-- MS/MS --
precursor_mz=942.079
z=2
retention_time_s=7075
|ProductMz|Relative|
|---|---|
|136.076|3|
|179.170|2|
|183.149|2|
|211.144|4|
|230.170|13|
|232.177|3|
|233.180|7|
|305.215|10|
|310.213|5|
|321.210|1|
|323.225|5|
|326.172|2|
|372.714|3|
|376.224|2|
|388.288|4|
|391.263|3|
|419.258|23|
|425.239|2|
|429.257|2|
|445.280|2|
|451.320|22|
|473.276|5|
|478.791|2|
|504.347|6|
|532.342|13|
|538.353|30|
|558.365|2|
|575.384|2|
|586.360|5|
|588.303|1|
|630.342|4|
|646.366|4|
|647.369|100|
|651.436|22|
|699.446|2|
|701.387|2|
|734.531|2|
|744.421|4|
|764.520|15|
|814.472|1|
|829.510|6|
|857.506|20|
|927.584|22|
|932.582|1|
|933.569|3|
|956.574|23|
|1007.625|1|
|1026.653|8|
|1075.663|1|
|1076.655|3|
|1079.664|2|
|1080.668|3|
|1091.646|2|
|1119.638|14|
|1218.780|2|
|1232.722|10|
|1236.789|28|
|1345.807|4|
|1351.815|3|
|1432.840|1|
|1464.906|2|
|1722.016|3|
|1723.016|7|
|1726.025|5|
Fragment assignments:
136.076,imm(Y)
183.149,internal-PL-CO
211.144,internal-PL
305.215,tag ion
310.213,internal-PLV
326.172,internal-LDP
376.224,internal-LVY
391.263,a1
419.258,b1
425.239,internal-DPLV
451.320,y1
473.276,internal-PLVY
504.347,a2
532.342,b2
538.353,y2
586.360,internal-PLVYL
630.342,b3-NH3
647.369,b3
651.436,y3
699.446,internal-PLVYLL
744.421,b4
764.520,y4
829.510,a5
857.506,b5
927.584,y5
933.569,parent-NH3++
956.574,b6
1026.653,y6
1091.646,a7
1119.638,b7
1218.780,y8-H2O
1232.722,b8
1236.789,y8
1345.807,b9
1351.815,y9
1432.840,b10
1464.906,y10
Sequence: [+304.2071]-NLDPLVYLLSK[+304.2071]
Reliability: firm
Alternative assignments: none
Modifications: a TMTpro tag on the N-terminus and a TMTpro tag on K11
Formula: C76[13C]14H149N15[15N]4O23
Calculated monoisotopic mass: 1882.1425 Da
Intensity explained: 83%
Bond coverage: 10 of 10
Protein: Gamma-tubulin complex component 2 (TUBGCP2, Q9BSJ2)
Species: Homo sapiens
Precursor neutral mass: 1882.143 Da
Order not shown by the fragments: none

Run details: The sample: organism: Homo sapiens; influenza A virus; strain: A549; material: cells; fraction: F13. The peptides come from proteins digested with trypsin. Fragmentation technique: HCD.